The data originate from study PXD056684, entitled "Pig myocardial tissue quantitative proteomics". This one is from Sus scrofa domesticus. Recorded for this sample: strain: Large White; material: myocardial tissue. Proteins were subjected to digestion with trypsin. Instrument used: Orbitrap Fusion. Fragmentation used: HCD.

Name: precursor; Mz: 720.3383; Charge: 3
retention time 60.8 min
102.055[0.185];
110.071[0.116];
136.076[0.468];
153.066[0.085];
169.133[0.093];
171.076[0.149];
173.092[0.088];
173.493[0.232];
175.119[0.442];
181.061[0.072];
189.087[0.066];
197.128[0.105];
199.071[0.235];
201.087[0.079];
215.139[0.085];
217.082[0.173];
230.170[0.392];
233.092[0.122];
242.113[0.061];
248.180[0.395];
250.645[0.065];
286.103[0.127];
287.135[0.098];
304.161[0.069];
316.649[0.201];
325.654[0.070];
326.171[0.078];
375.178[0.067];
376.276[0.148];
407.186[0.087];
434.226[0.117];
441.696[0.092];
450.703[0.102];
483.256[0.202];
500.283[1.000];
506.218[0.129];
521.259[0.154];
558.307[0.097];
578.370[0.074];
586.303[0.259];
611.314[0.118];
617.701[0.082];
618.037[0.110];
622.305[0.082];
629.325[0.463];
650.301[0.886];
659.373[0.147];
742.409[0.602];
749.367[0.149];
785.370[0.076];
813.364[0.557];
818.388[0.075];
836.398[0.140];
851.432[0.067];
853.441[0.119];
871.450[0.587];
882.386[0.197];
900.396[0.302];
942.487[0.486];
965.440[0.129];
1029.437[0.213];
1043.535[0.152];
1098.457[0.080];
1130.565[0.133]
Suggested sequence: [+229.1629]-GM[+15.9949]SEYSESTAEIEPVER - secure, 99%
Modifications: a TMT 6/10/11-plex tag on the N-terminus and oxidation on M2 | Chemical formula: C87[13C]4H144N21[15N]O36S | Monoisotopic mass: 2157.9939 Da | Bonds covered: 14 of 16 | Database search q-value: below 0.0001 | Observed mass: 2157.993 Da | Residues whose order the peaks leave open: G1-M2, P14-V15
Assignments:
ion	m/z
y1	175.119
y2	304.161
y4	500.283
y4(2+)	250.645
y5	629.325
y6	742.409
y7	871.450
y8	942.487
y9	1043.535
y10	1130.565
b2	434.226
b3	521.259
b4	650.301
b5	813.364
b6	900.396
b7	1029.437
y2-17	287.135
y4-17	483.256
y5-18	611.314
y7-18	853.441
b4-64	586.303
b5-64	749.367
b6-64	836.398
b6-18	882.386
b7-64	965.440
b8-18	1098.457
a4	622.305
a5	785.370
internal-PV-28	169.133
internal-ST-18	171.076
internal-TA	173.092
internal-ST	189.087
internal-PV	197.128
internal-SE-18	199.071
internal-AE	201.087
internal-SE	217.082
internal-EPV	326.171
imm E	102.055
imm Y	136.076
whole tag	230.170